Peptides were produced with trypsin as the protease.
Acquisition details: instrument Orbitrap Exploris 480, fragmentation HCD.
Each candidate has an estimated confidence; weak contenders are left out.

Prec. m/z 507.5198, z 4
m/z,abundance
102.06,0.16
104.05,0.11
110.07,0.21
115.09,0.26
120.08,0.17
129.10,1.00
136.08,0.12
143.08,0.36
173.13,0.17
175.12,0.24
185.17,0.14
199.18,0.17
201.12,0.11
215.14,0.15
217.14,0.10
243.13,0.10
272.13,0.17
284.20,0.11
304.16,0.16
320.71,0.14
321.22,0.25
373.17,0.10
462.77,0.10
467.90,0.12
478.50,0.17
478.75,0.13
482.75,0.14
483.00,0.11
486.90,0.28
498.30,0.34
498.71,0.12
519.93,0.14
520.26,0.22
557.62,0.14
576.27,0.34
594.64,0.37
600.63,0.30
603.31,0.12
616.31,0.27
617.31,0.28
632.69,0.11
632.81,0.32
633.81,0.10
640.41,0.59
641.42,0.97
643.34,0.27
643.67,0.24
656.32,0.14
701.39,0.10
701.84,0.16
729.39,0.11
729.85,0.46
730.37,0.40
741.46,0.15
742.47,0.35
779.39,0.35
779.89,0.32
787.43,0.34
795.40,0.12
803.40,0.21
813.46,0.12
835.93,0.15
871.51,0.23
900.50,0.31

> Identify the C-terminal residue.
Arginine, symbol R.

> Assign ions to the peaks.
m/z 102.06: imm. E
m/z 104.05: imm. M
m/z 110.07: imm. H
m/z 136.08: imm. Y
m/z 175.12: y(1)
m/z 304.16: y(2)
m/z 467.90: y(11)^3
m/z 482.75: y(16)^4
m/z 486.90: y(12)^3
m/z 519.93: y(13)^3
m/z 520.26: y(13)^3+i
m/z 557.62: y(14)^3
m/z 576.27: y(9)^2
m/z 600.63: y(15)^3
m/z 632.81: y(10)^2
m/z 643.34: y(16)^3
m/z 729.85: y(12)^2
m/z 779.39: y(13)^2
m/z 835.93: y(14)^2

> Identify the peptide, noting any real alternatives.
1. VKELVGHLNGRPMYEER: very strong, 99%
Probable second peptide in the scan: AAETPVGIVR, charge 2, m/z 506.80; its peaks: b(2) 143.08, b(3) 272.13, b(4) 373.17, y(6) 640.41, y(7) 741.46